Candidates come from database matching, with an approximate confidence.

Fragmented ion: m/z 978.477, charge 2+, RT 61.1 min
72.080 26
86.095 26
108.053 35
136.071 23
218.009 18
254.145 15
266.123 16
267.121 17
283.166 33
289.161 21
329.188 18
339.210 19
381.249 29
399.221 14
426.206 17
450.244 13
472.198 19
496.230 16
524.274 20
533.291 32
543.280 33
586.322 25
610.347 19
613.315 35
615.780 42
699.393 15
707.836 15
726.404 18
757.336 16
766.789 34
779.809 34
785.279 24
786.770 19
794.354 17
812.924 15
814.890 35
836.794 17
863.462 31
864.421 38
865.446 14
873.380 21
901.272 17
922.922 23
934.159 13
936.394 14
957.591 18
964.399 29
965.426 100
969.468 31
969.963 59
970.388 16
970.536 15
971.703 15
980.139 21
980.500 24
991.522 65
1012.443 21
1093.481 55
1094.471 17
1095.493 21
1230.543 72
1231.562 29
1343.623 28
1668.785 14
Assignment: IDVVDALHQPEYTGENR
Certainty: 0.99
Not ruled out: -
Modifications: none
Molecular formula: C84H130N24O30
Calculated monoisotopic mass: 1954.9385 Da
Explained intensity: 46%
Bonds covered: 8 of 16
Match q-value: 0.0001
Protein match: Uncharacterized protein (HFX_5081, I3R9K6)
Location: 3-19
Measured neutral mass: 1954.939 Da
Residues whose order the peaks leave open: I1-D2, V4-D5, P10-E15, N16-R17
Fragment annotation: 965.426 y8, 1230.543 y10, 991.522 b9, 969.963 precursor-NH3²⁺, 1093.481 y9, 615.780 y10²⁺, 864.421 y15²⁺, 814.890 y14²⁺, 613.315 b6, 863.462 b8, 969.468 precursor-H2O²⁺, 1343.623 y11, 86.095 immonium L/I, 72.080 immonium V, 289.161 y2, 524.274 b5-H2O, 726.404 b7, 266.123 internal HQ, 707.836 y12²⁺, 399.221 internal VDAL, 450.244 internal ALHQ

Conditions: The sample analysed here came from Haloferax mediterranei ATCC 33500. Sample details: strain: R-4 (ATCC 33500); material: membrane fraction (detergent micelles); genotype: wild type; treatment: anaerobic with 50 mM nitrate (denitrifying); time: 6 days anaerobic incubation; medium: 20% salt water with 0.5% yeast extract; extract: Triton X-100 solubilised membrane proteins; method: reversed-phase peptide LC, positive ESI QTOF, Auto MS/MS. Enzymatic digestion was performed using trypsin. The data were collected using CID fragmentation.